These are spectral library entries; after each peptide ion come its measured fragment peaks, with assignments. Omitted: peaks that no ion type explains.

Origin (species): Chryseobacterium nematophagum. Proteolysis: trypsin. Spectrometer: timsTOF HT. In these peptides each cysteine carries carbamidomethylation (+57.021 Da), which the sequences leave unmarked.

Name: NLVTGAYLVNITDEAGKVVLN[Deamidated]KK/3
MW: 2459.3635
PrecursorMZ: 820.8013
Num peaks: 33
200.143 1 a2
228.134 3 b2
275.207 4 y2
327.203 13 b3
390.234 6 y3
428.252 3 b4
467.260 3 b5-18
485.277 1 b5
503.317 3 y4
539.287 2 b6-17
556.312 4 b6
602.388 3 y5
701.462 2 y6
719.378 1 b7
815.420 1 b8-17
832.461 5 b8
886.565 2 y8
931.534 2 b9
957.611 2 y9
1086.655 1 y10
1302.729 3 y12
1415.825 1 y13
1529.858 7 y14
1628.924 12 y15
1742.020 9 y16
1905.078 12 y17
1976.112 7 y18
2015.118 2 y19-18
2033.134 36 y19
2116.167 6 y20-18
2134.184 100 y20
2215.233 6 y21-18
2233.251 59 y21
Estimated confidence: almost certain